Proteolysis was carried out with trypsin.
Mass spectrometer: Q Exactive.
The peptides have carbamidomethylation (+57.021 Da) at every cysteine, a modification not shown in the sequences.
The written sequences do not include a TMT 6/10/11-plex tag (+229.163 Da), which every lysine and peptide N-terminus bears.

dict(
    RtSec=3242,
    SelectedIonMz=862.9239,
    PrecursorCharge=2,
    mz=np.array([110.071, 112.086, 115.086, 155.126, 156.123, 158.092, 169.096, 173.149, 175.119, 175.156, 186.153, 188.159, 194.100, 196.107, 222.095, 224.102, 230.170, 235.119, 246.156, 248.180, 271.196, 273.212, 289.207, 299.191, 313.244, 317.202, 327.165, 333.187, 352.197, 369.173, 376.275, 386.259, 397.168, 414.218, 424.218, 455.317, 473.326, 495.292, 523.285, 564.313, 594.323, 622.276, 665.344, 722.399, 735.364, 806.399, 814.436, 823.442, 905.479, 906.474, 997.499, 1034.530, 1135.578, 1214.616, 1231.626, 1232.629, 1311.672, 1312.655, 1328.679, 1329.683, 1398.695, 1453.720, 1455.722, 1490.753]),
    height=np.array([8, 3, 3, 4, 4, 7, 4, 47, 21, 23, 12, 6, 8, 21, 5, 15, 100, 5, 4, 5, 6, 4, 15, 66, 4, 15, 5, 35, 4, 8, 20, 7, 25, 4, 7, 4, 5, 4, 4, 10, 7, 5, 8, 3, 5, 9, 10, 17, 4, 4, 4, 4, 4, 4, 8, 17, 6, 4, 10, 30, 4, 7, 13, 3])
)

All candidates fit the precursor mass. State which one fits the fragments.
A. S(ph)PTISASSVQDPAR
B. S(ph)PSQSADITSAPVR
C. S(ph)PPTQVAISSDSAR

C: S(ph)PPTQVAISSDSAR. Series b and y, matched ions: 5 for A, 4 for B and 9 for C.

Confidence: firm, 99%
Fragment annotation:
| m/z | ion |
|---|---|
| 112.086 | R-NH3 immonium |
| 158.092 | y1-NH3 |
| 175.119 | y1 |
| 230.170 | whole tag |
| 246.156 | y2 |
| 327.165 | int. PTQ |
| 333.187 | y3 |
| 369.173 | a1 |
| 397.168 | b1 |
| 424.218 | int. PPTQ |
| 523.285 | int. PPTQV |
| 594.323 | int. PPTQVA |
| 622.276 | y6 |
| 722.399 | b5-H3PO4 |
| 735.364 | y7 |
| 806.399 | y8 |
| 1231.626 | y12 |
| 1328.679 | y13 |